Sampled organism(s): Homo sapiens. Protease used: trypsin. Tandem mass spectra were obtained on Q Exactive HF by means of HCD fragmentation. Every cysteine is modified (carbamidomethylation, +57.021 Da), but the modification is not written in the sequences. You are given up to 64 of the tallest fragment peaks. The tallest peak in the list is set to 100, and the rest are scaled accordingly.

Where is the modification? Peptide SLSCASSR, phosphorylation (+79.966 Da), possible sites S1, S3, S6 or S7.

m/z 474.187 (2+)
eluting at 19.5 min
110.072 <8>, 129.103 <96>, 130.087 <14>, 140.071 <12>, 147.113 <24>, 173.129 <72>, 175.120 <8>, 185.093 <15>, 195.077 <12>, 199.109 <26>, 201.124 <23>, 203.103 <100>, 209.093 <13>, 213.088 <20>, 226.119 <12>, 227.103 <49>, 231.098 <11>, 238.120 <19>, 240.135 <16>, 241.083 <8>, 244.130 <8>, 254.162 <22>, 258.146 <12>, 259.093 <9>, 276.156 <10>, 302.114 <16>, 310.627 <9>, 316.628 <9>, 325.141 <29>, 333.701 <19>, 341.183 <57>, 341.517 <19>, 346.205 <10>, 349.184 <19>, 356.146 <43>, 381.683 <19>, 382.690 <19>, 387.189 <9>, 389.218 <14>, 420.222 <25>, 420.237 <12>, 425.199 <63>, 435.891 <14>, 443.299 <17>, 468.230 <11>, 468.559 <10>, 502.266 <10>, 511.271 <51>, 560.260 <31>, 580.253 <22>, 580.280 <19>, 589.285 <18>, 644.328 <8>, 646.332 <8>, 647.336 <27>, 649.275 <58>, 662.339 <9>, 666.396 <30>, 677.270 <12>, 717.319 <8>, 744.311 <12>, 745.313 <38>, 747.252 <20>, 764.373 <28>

What is seen for b2 at 201.124 and y6 at 747.252 fits S3 and does not fit S1. The evidence from y3 at 349.184, y4 at 420.222 and y5 at 580.253 fits S3 and not S6. y3 at 349.184, y4 at 420.222 and y5 at 580.253 will fit S3 but will not fit S7. Result: site S3, SLS[Phospho]CASSR.

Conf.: confident
Matched peaks: a2 (173.129); y1 (175.120); b2 (201.124); y6-H3PO4²⁺ (325.141); y3 (349.184); y7-H3PO4²⁺ (381.683); y4 (420.222); precursor-H3PO4²⁺ (425.199); y5 (580.253); y6-H3PO4 (649.275); y6 (747.252)